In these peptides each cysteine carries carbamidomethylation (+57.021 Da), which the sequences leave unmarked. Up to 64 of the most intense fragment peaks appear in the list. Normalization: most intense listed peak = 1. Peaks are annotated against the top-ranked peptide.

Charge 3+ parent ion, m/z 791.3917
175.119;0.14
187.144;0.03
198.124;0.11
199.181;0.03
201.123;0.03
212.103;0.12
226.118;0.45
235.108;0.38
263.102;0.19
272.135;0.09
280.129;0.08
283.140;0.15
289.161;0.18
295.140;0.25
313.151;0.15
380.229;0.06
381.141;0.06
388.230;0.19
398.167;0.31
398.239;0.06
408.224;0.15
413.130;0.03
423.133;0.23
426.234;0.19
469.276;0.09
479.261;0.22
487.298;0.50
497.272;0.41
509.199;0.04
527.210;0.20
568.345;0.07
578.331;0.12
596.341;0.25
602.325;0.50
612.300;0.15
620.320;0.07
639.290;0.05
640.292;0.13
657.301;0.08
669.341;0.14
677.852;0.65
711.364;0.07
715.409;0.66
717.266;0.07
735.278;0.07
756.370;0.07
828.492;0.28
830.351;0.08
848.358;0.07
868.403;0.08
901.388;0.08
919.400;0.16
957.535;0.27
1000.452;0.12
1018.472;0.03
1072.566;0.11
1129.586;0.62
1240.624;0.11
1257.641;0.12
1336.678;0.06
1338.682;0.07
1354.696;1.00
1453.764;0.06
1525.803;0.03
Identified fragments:
mz,ion
175.119,y1
198.124,int(PQ-CO)
212.103,int(PGG)
226.118,int(PQ)
235.108,a2
263.102,b2
272.135,y2-NH3
283.140,int(PQG)
289.161,y2
313.151,int(PGGT)
388.230,y3
398.167,int(PQGD)
423.133,b3
426.234,int(PGGTL)
487.298,y4
497.272,int(PGGTLA)
527.210,int(PQGDE)
602.325,y5
620.320,y11-H2O²⁺
640.292,int(PQGDEI)
669.341,y12-NH3²⁺
677.852,y12²⁺
715.409,y6
717.266,b7-H2O
735.278,b7
828.492,y7
830.351,b8-H2O
848.358,b8
901.388,b9-H2O
919.400,b9
957.535,y8
1000.452,b10-H2O
1018.472,b10
1072.566,y9
1129.586,y10
1240.624,y11-NH3
1257.641,y11
1336.678,y12-H2O
1354.696,y12
1453.764,y13
Likeliest peptide: DFCPGGTLAVPQGDEIIDVVNR, probability 99%
Mods: only the fixed ones; Molecular formula: C102H162N28O35S; Monoisotopic mass: 2371.1478 Da; Mass error: +2.3 ppm; Explained intensity: 81%; Bond coverage: 17 of 21; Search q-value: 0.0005; From protein: nicotinamidase (pncA, B5Y7K7); Protein positions: 18-39; Stretches of unproven order: D1-F2, P4-T7

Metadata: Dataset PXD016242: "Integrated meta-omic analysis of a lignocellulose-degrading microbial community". Sample details: organism: SEM1b microbial consortium (Ruminiclostridium thermocellum, Coprothermobacter proteolyticus, Methanothermobacter thermautotrophicus and others); material: cells from culture; medium: spruce cellulose medium; time: 13 h. Protein digestion was performed with trypsin. Setup: Q Exactive, HCD.